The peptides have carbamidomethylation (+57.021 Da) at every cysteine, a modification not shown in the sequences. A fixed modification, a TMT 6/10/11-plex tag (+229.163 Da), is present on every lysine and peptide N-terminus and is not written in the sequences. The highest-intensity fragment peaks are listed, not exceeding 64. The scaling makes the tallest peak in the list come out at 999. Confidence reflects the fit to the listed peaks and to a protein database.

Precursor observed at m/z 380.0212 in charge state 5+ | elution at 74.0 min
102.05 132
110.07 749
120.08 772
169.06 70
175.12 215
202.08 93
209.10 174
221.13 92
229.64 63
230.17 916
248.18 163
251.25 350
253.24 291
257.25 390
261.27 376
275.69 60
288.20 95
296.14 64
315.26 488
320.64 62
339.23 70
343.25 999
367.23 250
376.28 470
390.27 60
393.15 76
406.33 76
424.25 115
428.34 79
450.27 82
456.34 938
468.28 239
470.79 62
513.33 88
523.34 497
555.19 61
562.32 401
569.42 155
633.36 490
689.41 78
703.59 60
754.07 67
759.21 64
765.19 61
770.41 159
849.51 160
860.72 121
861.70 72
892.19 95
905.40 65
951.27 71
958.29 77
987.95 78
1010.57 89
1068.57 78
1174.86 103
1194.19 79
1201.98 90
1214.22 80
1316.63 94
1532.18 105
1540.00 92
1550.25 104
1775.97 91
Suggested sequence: LLLEGVNSAHAHHLR
Probability correct: 99%
Chemical formula: C81[13C]4H139N26[15N]O22; Calculated monoisotopic mass: 1895.0693 Da; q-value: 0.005; Order not fixed by the main ion series: E4-A9
Peak labels:
m/z 175.12: y1
m/z 288.20: y2
m/z 562.32: y4
m/z 633.36: y5
m/z 770.41: y6
m/z 343.25: b1
m/z 456.34: b2
m/z 569.42: b3
m/z 315.26: a1
m/z 428.34: a2
m/z 296.14: internal SAH
m/z 102.05: imm(E)
m/z 110.07: imm(H)
m/z 230.17: intact tag

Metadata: Sample from Mytilus galloprovincialis. Experimental condition: run type: fraction series; material: gills; mixed conditions: control, solvent control (acetone) and TDCPP 10 µg/L at 7 and 28 days; extract: high pH reversed-phase peptide fraction; fraction: fraction 8. The enzyme used for digestion was trypsin. The mass spectrometer was LTQ Orbitrap Elite.